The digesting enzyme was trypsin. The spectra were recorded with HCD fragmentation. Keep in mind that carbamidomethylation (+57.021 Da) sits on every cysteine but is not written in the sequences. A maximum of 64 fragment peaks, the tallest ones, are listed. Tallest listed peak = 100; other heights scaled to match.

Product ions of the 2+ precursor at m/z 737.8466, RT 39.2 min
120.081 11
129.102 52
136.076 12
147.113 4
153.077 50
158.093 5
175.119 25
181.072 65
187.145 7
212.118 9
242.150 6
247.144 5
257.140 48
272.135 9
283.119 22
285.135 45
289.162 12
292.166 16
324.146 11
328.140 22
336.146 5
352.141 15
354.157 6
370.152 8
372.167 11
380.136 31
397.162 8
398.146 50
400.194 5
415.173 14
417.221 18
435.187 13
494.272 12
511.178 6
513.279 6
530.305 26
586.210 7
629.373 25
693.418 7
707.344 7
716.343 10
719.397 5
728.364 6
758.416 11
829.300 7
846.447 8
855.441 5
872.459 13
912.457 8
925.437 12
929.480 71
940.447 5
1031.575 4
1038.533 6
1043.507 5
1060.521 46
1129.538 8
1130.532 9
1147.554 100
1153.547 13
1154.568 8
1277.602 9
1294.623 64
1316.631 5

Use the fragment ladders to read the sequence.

The uncharged mass of the precursor at m/z 737.8466 (2+) is 1473.679 Da.

y ladder, read from the C-terminal end, beginning with water plus a proton (19.018):
y1 175.119: +156.101 = R
y2 289.162: +114.043 = N
y3 417.221: +128.059 = Q
y4 530.305: +113.084 = L/I
y5 629.373: +99.068 = V
y6 758.416: +129.043 = E
y7 872.459: +114.043 = N
y8 929.480: +57.021 = G
y9 1060.521: +131.041 = M
y10 1147.554: +87.033 = S
y11 1294.623: +147.069 = F
Subtracting the last y ion from MH+: 180.06 = H with the terminal +43.01

Take a proton (1.007) as the start and read the b series from the N-terminus:
b1 181.072: +180.065 = H with the terminal +43.01
b2 328.140: +147.068 = F
b3 415.173: +87.033 = S

Peptide matched to the spectrum: (carb)-HFSMGNEVLQNR, computed mass 1473.678 Da. Telling L from I takes more than these masses.

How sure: confident, 99%
Ion assignments: immonium F 120.081 | a1 153.077 | y1-17 158.093 | y1 175.119 | b1 181.072 | internal LQ 242.150 | y2-17 272.135 | y2 289.162 | b2 328.140 | b3-18 397.162 | y3-17 400.194 | b3 415.173 | y3 417.221 | y4-17 513.279 | y4 530.305 | y5 629.373 | y6 758.416 | b7-17 829.300 | y7-17 855.441 | y7 872.459 | y8-17 912.457 | y8 929.480 | y9 1060.521 | y10-18 1129.538 | y10-17 1130.532 | y10 1147.554 | y11-17 1277.602 | y11 1294.623